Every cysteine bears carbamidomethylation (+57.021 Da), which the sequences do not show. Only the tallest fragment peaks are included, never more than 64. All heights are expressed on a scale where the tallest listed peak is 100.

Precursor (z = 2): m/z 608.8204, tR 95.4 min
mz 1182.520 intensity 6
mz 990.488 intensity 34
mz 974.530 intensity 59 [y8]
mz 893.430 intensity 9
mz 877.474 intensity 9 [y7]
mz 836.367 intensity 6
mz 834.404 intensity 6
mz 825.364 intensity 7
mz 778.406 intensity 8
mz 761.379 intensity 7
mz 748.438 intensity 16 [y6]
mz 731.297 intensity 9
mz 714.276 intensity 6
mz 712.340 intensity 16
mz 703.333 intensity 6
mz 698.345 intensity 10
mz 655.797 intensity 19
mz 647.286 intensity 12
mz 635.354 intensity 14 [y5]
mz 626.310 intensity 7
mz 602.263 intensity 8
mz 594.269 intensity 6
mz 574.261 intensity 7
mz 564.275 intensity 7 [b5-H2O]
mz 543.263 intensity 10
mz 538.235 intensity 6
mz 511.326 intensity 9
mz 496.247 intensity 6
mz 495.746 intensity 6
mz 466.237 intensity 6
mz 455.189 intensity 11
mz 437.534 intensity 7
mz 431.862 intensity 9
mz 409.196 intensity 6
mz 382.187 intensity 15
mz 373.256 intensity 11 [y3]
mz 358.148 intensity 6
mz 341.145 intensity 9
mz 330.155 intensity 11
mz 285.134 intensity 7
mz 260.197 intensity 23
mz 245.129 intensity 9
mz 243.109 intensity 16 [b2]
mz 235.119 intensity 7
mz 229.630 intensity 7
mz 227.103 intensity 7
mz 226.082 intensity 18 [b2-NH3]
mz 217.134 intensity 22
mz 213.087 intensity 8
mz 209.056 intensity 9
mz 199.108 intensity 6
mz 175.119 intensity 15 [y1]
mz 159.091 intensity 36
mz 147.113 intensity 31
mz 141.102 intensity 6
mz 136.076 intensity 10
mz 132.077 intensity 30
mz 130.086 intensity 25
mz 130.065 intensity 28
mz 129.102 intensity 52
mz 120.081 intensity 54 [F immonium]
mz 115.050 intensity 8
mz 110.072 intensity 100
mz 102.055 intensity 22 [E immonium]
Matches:
1. NQPEIFDVVR	99%
Modified residues: none; Calculated mass: 1215.6248 Da; Error: +1.2 ppm

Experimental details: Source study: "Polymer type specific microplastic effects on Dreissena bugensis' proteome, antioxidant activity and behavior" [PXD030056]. Biological source: Dreissena rostriformis bugensis. Recorded for this sample: material: digestive gland. Enzyme: trypsin. Spectra were acquired on Q Exactive HF-X.